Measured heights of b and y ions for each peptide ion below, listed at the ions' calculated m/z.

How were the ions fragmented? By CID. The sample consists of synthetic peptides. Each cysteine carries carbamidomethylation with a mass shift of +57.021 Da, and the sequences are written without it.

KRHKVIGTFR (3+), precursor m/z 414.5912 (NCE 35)
175.1190   43 y1
211.6348   26 b3++
275.6823   458 b4++
285.2033   25 b2
297.1739   92 y5++
322.1874   30 y2
325.2165   699 b5++
346.7081   46 y6++
381.7585   700 b6++
410.2692   10 b7++
410.7556   6 y7++
422.2623   73 b3
423.2350   87 y3
460.7931   35 b8++
479.2851   79 y8++
480.2565   794 y4
534.3273   80 b9++
550.3572   167 b4
557.3356   57 y9++
593.3406   1000 y5
649.4257   70 b5
692.4090   231 y6
762.5097   3 b6
819.5312   2 b7
820.5040   6 y7

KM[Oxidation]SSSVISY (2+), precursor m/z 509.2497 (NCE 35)
182.0812   236 y1
269.1132   718 y2
269.1205   718 b5++
276.1376   5 b2
318.6547   3 b6++
363.1697   13 b3
375.1967   40 b7++
382.1973   148 y3
418.7128   293 b8++
450.2017   12 b4
481.2657   17 y4
537.2337   13 b5
568.2977   5 y5
636.3021   203 b6
655.3297   5 y6
742.3618   7 y7
749.3862   1000 b7
836.4182   426 b8

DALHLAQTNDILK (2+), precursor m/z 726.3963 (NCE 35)
260.1969   43 y2
300.1554   11 b3
373.2809   78 y3
375.2007   2 b7++
416.2322   11 y7++
437.2143   337 b4
451.7507   5 y8++
482.7460   5 b9++
488.3079   29 y4
508.2928   6 y9++
540.2595   36 b10++
550.2984   434 b5
576.8222   579 y10++
596.8015   29 b11++
602.3508   67 y5
621.3355   201 b6
633.3643   183 y11++
653.3435   16 b12++
668.8828   191 y12++
703.3985   179 y6
749.3940   101 b7
831.4570   156 y7
850.4418   42 b8
902.4942   1000 y8
964.4847   18 b9
1015.5782   627 y9
1079.5116   176 b10
1152.6372   114 y10
1192.5957   124 b11
1265.7212   4 y11
1305.6797   138 b12

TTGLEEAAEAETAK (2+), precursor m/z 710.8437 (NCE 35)
203.1026   16 b2
218.1499   16 y2
260.1241   56 b3
319.1976   160 y3
360.1821   4 y7++
373.2082   127 b4
395.7007   4 y8++
448.2402   292 y4
460.2220   1 y9++
502.2508   166 b5
519.2773   470 y5
524.7433   19 y10++
581.2853   10 y11++
609.7961   77 y12++
631.2933   167 b6
648.3199   604 y6
660.3199   83 y13++
702.3304   1000 b7
719.3570   740 y7
773.3676   168 b8
790.3941   731 y8
902.4102   181 b9
919.4367   920 y9
973.4473   187 b10
1048.4794   1000 y10
1102.4899   176 b11
1161.5634   88 y11
1203.5376   48 b12
1218.5848   586 y12
1274.5747   36 b13
1319.6326   1 y13

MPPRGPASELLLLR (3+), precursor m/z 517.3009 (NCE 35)
175.1190   22 y1
201.1472   38 y3++
229.1005   38 b2
241.6308   1 b4++
257.6892   7 y4++
270.1416   2 b5++
288.2030   43 y2
314.2312   12 y5++
318.6679   2 b6++
326.1533   2 b3
354.1865   10 b7++
378.7525   3 y6++
397.7025   10 b8++
401.2871   127 y3
422.2686   7 y7++
457.7871   2 y8++
462.2238   63 b9++
482.2544   10 b4
506.3135   8 y9++
514.3712   7 y4
534.8242   6 y10++
539.2759   3 b5
575.3079   96 b11++
612.8748   17 y11++
627.4552   76 y5
631.8499   45 b12++
636.3286   2 b6
661.4012   535 y12++
688.3920   16 b13++
707.3657   15 b7
709.9276   1000 y13++
756.4978   16 y6
794.3978   8 b8
843.5298   10 y7
914.5670   4 y8
923.4404   19 b9
1011.6197   1 y9
1036.5244   7 b10
1068.6411   3 y10
1149.6085   1 b11
1262.6925   1 b12

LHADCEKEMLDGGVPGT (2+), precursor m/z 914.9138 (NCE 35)
274.1397   144 y3
322.1874   11 b3
373.2082   7 y4
430.2296   2 y5
437.2143   22 b4
487.2511   17 y6
492.2162   3 b8++
552.2737   2 y11++
557.7365   7 b9++
597.2449   20 b5
602.2780   13 y7
614.2784   14 b10++
671.7919   41 b11++
700.3027   14 b12++
715.3621   23 y8
726.2875   67 b6
728.8134   163 b13++
754.3238   27 y14++
778.3476   977 b14++
789.8423   46 y15++
826.8740   64 b15++
846.4026   33 y9
854.3825   45 b7
855.3847   113 b16++
858.3718   24 y16++
975.4452   7 y10
983.4251   24 b8
1103.5402   20 y11
1114.4656   60 b9
1227.5497   102 b10
1232.5828   8 y12
1342.5765   121 b11
1392.6134   18 y13
1399.5980   17 b12
1456.6195   26 b13
1507.6404   18 y14
1555.6880   1000 b14
1578.6775   54 y15
1652.7407   1 b15
1715.7363   1 y16

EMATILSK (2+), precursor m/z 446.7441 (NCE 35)
147.1128   47 y1
230.6601   1 y4++
234.1448   357 y2
261.0904   36 b2
281.1840   2 y5++
316.7025   94 y6++
332.1275   11 b3
347.2289   1000 y3
382.2227   6 y7++
433.1751   4 b4
460.3130   977 y4
546.2592   8 b5
561.3607   285 y5
632.3978   293 y6
659.3433   7 b6
746.3753   10 b7
763.4382   10 y7

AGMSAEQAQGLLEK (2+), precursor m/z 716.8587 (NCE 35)
260.1064   18 b3
276.1554   164 y2
347.1384   76 b4
389.2395   553 y3
418.1755   142 b5
502.3235   164 y4
508.2746   31 y9++
543.7931   21 y10++
547.2181   170 b6
559.3450   1000 y5
587.3091   124 y11++
652.8294   254 y12++
675.2767   245 b7
681.3401   55 y13++
687.4036   613 y6
746.3138   266 b8
758.4407   812 y7
874.3723   438 b9
886.4993   713 y8
931.3938   93 b10
1015.5419   968 y9
1044.4779   491 b11
1086.5790   416 y10
1157.5619   279 b12
1173.6110   309 y11
1286.6045   256 b13
1304.6515   10 y12
1361.6730   1 y13

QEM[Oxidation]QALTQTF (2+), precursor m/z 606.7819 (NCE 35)
166.0863   1 y1
258.1085   4 b2
267.1339   96 y2
395.1925   64 y3
405.1439   14 b3
496.2402   766 y4
533.2025   46 b4
680.3614   17 y6
717.3236   1000 b6
808.4199   8 y7
818.3713   105 b7
946.4299   145 b8
955.4553   1 y8
1047.4775   19 b9
1084.4979   1 y9

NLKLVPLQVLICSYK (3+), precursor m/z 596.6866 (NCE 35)
199.1077   35 y3++
228.1343   19 b2
235.1603   21 b4++
279.1230   14 y4++
310.1761   75 y2
333.2209   114 b6++
335.6651   34 y5++
356.2292   41 b3
389.7629   74 b7++
392.2071   114 y6++
397.2082   166 y3
441.7413   160 y7++
453.7922   833 b8++
469.3133   156 b4
503.3264   1000 b9++
505.7706   150 y8++
557.2388   438 y4
559.8684   525 b10++
562.3126   90 y9++
568.3817   834 b5
610.8390   159 y10++
616.4105   152 b11++
660.3732   21 y11++
665.4344   77 b6
670.3229   859 y5
696.4258   176 b12++
739.9418   118 b13++
778.5186   227 b7
780.9627   78 y13++
783.4069   569 y6
821.4734   95 b14++
837.5048   24 y14++
882.4753   498 y7
906.5771   237 b8
1005.6455   128 b9
1010.5339   41 y8
1118.7296   28 b10
1123.6180   9 y9
1231.8136   9 b11

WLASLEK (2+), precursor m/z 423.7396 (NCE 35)
147.1128   12 y1
274.1579   3 y5++
276.1554   7 y2
300.1707   348 b2
330.7000   2 y6++
371.2078   34 b3
389.2395   9 y3
458.2398   4 b4
476.2715   64 y4
547.3086   1000 y5
571.3239   5 b5
660.3926   129 y6
700.3665   12 b6